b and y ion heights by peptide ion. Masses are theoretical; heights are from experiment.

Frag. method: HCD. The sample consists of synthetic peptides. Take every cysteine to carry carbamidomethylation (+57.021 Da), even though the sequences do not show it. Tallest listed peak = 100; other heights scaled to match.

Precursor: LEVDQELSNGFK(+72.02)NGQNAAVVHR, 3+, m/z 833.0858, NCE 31
175.119; 46 (y1)
206.127; 1 (y3^2+)
243.134; 100 (b2)
312.178; 39 (y2)
326.698; 1 (y6^2+)
342.202; 7 (b3)
383.720; 2 (y7^2+)
411.246; 50 (y3)
447.749; 2 (y8^2+)
457.229; 11 (b4)
476.260; 2 (y9^2+)
510.315; 18 (y4)
533.281; 5 (y10^2+)
581.352; 25 (y5)
585.288; 10 (b5)
633.339; 8 (y11^2+)
652.389; 24 (y6)
706.873; 4 (y12^2+)
714.330; 8 (b6)
735.384; 23 (y13^2+)
766.432; 29 (y7)
792.406; 1 (y14^2+)
827.415; 7 (b7)
866.413; 1 (b15^2+)
894.490; 9 (y8)
914.447; 3 (b8)
951.512; 16 (y9)
994.471; 1 (b18^2+)
1028.490; 1 (b9)
1065.555; 29 (y10)
1078.528; 1 (y19^2+)
1085.511; 1 (b10)
1192.583; 2 (y21^2+)
1232.579; 1 (b11)
1265.671; 6 (y11)
1412.739; 1 (y12)
1432.695; 1 (b12)
1469.761; 3 (y13)
1583.804; 1 (y14)

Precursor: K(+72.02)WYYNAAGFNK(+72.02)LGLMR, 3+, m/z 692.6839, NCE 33
175.119; 54 (y1)
306.159; 14 (y2)
387.203; 38 (b2)
414.190; 6 (b5^2+)
419.243; 11 (y3)
452.258; 8 (y7^2+)
476.265; 100 (y4)
550.266; 32 (b3)
589.349; 78 (y5)
713.329; 10 (b4)
789.465; 29 (y6)
827.372; 26 (b5)
898.409; 25 (b6)
903.508; 56 (y7)
1050.576; 8 (y8)
1107.598; 70 (y9)
1178.635; 17 (y10)

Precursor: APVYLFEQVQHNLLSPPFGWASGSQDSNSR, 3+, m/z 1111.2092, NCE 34
169.097; 58 (b2)
175.119; 100 (y1)
268.166; 64 (b3)
463.226; 49 (y4)
544.313; 24 (b5)
796.858; 81 (y15^2+)
937.397; 72 (y9)
1008.434; 56 (y10)
1194.513; 28 (y11)
1251.535; 34 (y12)
1495.656; 29 (y14)
1592.709; 41 (y15)

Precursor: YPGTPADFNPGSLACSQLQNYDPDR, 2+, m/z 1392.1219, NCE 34
175.119; 31 (y1)
261.123; 5 (b2)
318.145; 8 (b3)
387.199; 100 (y3)
419.193; 13 (b4)
702.309; 7 (b7)
779.332; 10 (y6)
1148.533; 6 (y9)
1235.565; 10 (y10)
1820.823; 20 (y16)

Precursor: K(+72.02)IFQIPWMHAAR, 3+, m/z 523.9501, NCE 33
175.119; 10 (y1)
227.630; 6 (y4^2+)
314.207; 14 (b2)
317.193; 6 (y3)
386.190; 4 (y6^2+)
434.716; 35 (y7^2+)
454.252; 13 (y4)
461.276; 7 (b3)
491.258; 5 (y8^2+)
585.293; 22 (y5)
589.334; 6 (b4)
702.419; 5 (b5)
771.372; 12 (y6)
868.425; 100 (y7)
981.509; 12 (y8)

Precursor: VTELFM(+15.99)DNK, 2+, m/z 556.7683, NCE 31
147.113; 54 (y1)
201.123; 100 (b2)
261.156; 27 (y2)
330.166; 47 (b3)
376.183; 8 (y3)
443.250; 32 (b4)
507.234; 2 (y8^2+)
523.218; 13 (y4)
590.318; 20 (b5)
670.286; 31 (y5)
737.354; 1 (b6)
783.371; 45 (y6)
912.413; 21 (y7)
1013.461; 12 (y8)

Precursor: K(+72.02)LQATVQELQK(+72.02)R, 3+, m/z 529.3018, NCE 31
175.119; 100 (y1)
308.692; 13 (y4^2+)
314.207; 20 (b2)
357.213; 6 (b6^2+)
375.235; 16 (y2)
442.266; 11 (b3)
485.764; 15 (b8^2+)
503.294; 56 (y3)
513.303; 45 (b4)
614.351; 6 (b5)
616.378; 58 (y4)
693.391; 2 (y11^2+)
713.419; 2 (b6)
745.420; 66 (y5)
841.478; 2 (b7)
873.479; 20 (y6)
1083.604; 3 (b9)

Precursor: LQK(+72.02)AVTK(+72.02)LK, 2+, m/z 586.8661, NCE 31
147.113; 65 (y1)
242.150; 61 (b2)
260.197; 26 (y2)
442.266; 28 (b3)
460.313; 17 (y3)
466.295; 19 (y7^2+)
513.303; 17 (b4)
530.324; 13 (y8^2+)
561.361; 68 (y4)
612.372; 1 (b5)
660.429; 30 (y5)
731.466; 67 (y6)
931.582; 100 (y7)
1059.641; 5 (y8)